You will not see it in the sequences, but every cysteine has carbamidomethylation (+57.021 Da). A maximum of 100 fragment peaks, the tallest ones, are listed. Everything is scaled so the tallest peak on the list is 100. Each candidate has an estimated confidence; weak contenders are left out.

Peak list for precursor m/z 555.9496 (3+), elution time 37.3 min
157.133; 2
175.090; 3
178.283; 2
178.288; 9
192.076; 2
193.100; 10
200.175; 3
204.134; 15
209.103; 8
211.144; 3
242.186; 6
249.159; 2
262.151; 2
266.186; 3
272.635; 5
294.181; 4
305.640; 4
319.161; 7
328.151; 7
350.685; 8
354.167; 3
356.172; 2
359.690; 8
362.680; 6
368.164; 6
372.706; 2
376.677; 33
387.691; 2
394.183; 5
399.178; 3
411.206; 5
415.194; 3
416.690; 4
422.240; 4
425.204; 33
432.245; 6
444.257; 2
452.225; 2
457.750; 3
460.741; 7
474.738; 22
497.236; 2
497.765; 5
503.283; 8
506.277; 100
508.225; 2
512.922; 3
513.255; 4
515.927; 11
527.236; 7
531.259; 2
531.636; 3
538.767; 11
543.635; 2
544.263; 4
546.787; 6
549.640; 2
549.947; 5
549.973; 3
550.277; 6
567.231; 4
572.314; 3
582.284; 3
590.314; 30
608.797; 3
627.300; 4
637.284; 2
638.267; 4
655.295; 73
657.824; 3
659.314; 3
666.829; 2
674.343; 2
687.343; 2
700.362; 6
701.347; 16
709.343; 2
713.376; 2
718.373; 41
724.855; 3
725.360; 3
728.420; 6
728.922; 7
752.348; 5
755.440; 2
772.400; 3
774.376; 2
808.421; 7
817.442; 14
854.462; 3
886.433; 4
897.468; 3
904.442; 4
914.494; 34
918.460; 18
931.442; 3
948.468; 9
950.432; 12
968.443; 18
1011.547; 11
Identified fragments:
ion	m/z
y_2 +GK	204.13
y_3 +D	319.16
y_4 +L	432.25
y_5 +A	503.28
y_6 +S	590.31
y_7 +Q	718.37
y_7^2	359.69
y_8 +V	817.44
y_9 +P	914.49
y_9^2	457.75
y_10 +P	1011.55
y_10^2	506.28
b_3 +FNH	399.18
b_5 +GA	527.24
b_6 +Q	655.30
b_6^2	328.15
b_7 +P	752.35
b_7^2	376.68
b_8^2 +P	425.20
b_9 +V	948.47
b_9^2	474.74
b_10^2 +Q	538.77
b_11^2 +S	582.28
b_13^2 +AL	674.34
y_7-H2O	700.36
y_7-NH3	701.35
y_7-H2O^2	350.69
y_9-NH3	897.47
y_10-NH3^2	497.77
b_6-H2O	637.28
b_6-NH3	638.27
b_7-NH3^2	368.16
b_8-NH3^2	416.69
b_9-NH3	931.44
b_12-H2O^2	608.80
a_6	627.30
parent-H2O^3	549.95
parent-NH3^3	550.28
internal PPV	294.18
internal HGAQ	394.18
internal QPPV	422.24
Proposed peptide: FNHGAQPPVQSALDGK - 99%
Modifications: none; Elemental formula: C73H112N22O23; Cleavages seen: 11 of 15; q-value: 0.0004; Organism: Escherichia coli; Neutral mass: 1664.827 Da; Order not shown by the fragments: F1-H3, G4-A5, G15-K16

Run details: The sample analysed here came from Escherichia coli. Experimental condition: fraction: peptide SEC fraction 11. Enzyme: trypsin. Note that the instrument was Orbitrap Fusion Lumos.